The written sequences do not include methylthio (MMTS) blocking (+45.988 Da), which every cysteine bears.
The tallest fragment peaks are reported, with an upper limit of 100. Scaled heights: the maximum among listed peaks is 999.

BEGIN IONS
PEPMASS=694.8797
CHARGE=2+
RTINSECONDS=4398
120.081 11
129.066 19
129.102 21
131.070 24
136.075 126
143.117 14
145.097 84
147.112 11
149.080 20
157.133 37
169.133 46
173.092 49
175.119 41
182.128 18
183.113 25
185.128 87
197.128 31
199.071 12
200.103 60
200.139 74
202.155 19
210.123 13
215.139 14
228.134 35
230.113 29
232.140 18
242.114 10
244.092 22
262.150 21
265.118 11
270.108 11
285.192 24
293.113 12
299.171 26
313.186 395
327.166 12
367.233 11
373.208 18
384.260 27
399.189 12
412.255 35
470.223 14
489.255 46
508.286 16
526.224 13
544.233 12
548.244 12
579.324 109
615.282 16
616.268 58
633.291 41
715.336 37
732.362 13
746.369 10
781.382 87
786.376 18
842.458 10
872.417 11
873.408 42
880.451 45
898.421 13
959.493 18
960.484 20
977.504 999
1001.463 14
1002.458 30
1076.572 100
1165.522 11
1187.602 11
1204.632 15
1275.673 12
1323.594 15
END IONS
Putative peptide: IAQVPVSDAYLGR
Estimated confidence: 0.99
Molecular formula: C62H101N17O19; Theoretical neutral mass: 1387.7460 Da; Precursor mass error: -0.8 ppm; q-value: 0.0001
Annotation:
175.119,y1
232.140,y2
508.286,y4
579.324,y5
781.382,y7
880.451,y8
977.504,y9
489.255,y9++
1076.572,y10
1204.632,y11
1275.673,y12
185.128,b2
313.186,b3
412.255,b4
959.493,y9-H2O
960.484,y9-NH3
1187.602,y11-NH3
157.133,a2
285.192,a3
384.260,a4
169.133,internal VP-CO
197.128,internal VP
200.103,internal AQ
200.139,internal QV-CO
228.134,internal QV
299.171,internal AQV
399.189,internal PVSD
470.223,internal PVSDA
633.291,internal PVSDAY
136.075,imm Y

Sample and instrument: Sample species: Marchantia polymorpha. Peptides were produced with trypsin as the protease. Data were collected with HCD fragmentation on Orbitrap Exploris 480.